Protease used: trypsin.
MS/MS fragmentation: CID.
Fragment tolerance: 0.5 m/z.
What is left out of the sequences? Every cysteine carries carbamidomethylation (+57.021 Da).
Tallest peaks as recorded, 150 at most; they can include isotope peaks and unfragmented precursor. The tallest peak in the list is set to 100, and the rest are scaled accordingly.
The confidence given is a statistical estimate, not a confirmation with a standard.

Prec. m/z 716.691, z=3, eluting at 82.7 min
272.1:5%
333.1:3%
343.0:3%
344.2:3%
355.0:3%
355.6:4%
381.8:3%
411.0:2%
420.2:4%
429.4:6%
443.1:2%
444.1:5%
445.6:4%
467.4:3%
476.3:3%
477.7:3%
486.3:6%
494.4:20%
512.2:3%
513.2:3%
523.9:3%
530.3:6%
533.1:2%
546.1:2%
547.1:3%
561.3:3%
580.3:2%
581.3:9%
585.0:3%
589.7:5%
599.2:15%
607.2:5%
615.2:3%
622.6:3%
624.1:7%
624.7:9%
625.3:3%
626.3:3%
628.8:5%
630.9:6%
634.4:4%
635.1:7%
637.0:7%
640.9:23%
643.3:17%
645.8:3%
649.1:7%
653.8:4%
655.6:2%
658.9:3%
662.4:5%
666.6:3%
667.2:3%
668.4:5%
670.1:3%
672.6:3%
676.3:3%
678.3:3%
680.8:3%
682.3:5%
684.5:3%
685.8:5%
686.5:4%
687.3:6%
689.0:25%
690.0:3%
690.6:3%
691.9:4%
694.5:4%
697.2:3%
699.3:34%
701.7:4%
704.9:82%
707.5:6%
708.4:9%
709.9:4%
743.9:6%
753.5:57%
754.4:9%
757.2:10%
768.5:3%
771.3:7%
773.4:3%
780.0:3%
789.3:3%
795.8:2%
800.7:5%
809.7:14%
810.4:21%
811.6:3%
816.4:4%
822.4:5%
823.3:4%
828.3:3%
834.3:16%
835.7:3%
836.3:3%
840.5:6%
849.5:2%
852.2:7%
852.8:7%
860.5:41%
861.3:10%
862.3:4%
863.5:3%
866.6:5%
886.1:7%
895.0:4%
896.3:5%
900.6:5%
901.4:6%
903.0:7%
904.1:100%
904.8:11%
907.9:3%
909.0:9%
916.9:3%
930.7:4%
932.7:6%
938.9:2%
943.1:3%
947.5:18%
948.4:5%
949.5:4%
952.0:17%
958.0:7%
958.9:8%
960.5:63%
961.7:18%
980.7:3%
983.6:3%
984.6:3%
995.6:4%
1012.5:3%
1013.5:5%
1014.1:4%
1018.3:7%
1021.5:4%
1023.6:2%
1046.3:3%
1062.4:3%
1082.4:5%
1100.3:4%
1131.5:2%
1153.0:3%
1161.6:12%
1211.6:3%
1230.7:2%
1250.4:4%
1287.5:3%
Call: LDISTLEEFIHENYTAPR (confidence 99%)
Theoretical neutral mass: 2147.0535 Da
Share of listed intensity explained: 36%
Backbone bonds with an ion: 9 of 17
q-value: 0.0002
Order taken from the database: L1-D2, F9-I10, H11-A16, P17-R18
What each peak is: 272.1 y2, 494.4 y8^2, 530.3 b5, 581.3 b10^2, 624.7 y10^2, 640.9 y16^3 or b11-H2O^2, 643.3 b6, 689.0 y11^2, 753.5 y12^2, 810.4 y13^2, 860.5 y14^2, 901.4 b8, 904.1 y15^2, 960.5 y16^2, 1161.6 b10